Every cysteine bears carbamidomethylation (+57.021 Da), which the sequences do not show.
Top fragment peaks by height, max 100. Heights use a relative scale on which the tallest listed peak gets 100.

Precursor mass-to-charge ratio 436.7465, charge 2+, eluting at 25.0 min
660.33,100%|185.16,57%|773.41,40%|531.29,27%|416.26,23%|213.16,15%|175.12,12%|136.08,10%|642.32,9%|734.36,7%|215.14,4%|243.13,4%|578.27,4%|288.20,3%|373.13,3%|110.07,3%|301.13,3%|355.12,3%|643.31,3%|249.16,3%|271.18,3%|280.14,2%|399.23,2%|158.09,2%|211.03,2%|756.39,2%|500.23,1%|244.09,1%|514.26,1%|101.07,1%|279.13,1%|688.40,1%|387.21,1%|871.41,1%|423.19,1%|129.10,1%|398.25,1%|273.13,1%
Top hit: VLEDQLR
Assignment confidence: 99%
Not ruled out: none
PTMs: none
Calculated mass: 871.4763 Da
Precursor error: +2.4 ppm
Share of listed intensity explained: 88%
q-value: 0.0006
From protein: Major antigen-like (LOC116302485, A0A6P8ILG1)
Position in protein: 103-109
Neutral mass: 871.478 Da
Stretches of unproven order: none
Explained peaks:
y1 175.12
y2 288.20
y3 416.26
y4 531.29
y5 660.33
y6 773.41
y6++ 387.21
b2 213.16
y1-NH3 158.09
y2-NH3 271.18
y3-H2O 398.25
y3-NH3 399.23
y4-NH3 514.26
y5-H2O 642.32
y5-NH3 643.31
y6-NH3 756.39
a2 185.16
LE-CO internal 215.14
LE internal 243.13
DQ internal 244.09
EDQ-H2O internal 355.12
EDQ internal 373.13
imm. Q 101.07

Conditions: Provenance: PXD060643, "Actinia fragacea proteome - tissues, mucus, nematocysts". The sample material stems from Actinia fragacea. Conditions of this sample: material: nematocysts; extract: SDT buffer protein extract, trypsin digest. For digestion, trypsin was used. The measurements were made on Q Exactive HF.